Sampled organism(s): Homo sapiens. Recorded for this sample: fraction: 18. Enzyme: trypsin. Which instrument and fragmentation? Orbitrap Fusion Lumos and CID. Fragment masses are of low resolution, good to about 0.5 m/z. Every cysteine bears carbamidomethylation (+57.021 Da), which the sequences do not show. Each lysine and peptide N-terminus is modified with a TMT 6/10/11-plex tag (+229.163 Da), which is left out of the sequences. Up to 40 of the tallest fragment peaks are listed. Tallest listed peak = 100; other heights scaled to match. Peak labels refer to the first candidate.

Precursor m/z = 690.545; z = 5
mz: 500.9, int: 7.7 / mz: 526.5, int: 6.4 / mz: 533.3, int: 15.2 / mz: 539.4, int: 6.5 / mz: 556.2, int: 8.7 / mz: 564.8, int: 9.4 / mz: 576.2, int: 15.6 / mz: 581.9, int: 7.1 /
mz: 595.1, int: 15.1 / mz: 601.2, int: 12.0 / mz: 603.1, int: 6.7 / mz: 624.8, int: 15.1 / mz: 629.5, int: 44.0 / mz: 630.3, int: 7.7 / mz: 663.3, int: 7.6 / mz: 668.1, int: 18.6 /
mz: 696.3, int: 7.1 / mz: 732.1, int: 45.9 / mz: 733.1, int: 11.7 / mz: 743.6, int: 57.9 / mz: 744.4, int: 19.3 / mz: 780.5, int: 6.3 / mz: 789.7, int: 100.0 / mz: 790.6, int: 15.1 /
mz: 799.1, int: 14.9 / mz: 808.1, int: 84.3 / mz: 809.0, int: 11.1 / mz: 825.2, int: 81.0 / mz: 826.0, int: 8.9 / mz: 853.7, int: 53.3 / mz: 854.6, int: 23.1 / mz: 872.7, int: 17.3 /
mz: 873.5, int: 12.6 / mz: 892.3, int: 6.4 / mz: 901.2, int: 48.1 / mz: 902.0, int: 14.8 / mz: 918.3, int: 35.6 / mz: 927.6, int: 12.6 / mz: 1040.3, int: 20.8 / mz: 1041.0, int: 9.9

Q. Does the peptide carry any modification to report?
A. No.

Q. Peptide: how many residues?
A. Number of residues: 28.

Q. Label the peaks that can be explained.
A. 789.7 [b13++], 808.1 [y12++], 825.2 [b14++], 743.6 [y11++], 853.7 [b15++], 901.2 [y14++], 732.1 [b12++], 629.5 [y9++], 918.3 [b16++], 1040.3 [b18++], 668.1 [b10++], 872.7 [y13++ or y6], 624.8 [y15+++], 601.2 [y14+++], 564.8 [y8++], 500.9 [y7++], 663.3 [y16+++], 696.3 [b11++]

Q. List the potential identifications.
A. DILVDLGHLEGADAGEEDLEQQFHYHLR (very high, 99%)

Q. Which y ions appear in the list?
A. y7, y8, y9, y11, y12, y14, y15 and y16.

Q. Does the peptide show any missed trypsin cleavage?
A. None.

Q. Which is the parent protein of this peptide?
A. Mid1-interacting protein 1 (MID1IP1, Q9NPA3), residues 125 to 152.

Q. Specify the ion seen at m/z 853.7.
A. The ion b15++ accounts for m/z 853.7: the first 15 residues (DILVDLGHLEGADAG), charge 2+.